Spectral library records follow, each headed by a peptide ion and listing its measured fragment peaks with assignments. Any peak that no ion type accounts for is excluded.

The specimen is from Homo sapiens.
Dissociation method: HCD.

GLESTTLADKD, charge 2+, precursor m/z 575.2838
102.055; 33 imm E
134.045; 13 y1
143.118; 100 a2
171.113; 66 b2
244.130; 4 y2-H2O
262.139; 9 y2
300.154; 9 b3
377.166; 11 y3
448.205; 20 y4
481.228; 9 y9-H2O 2+
561.284; 11 y5
662.337; 15 y6
763.377; 15 y7
850.414; 36 y8
961.449; 5 y9-H2O
979.452; 31 y9
Chance of being right: 99%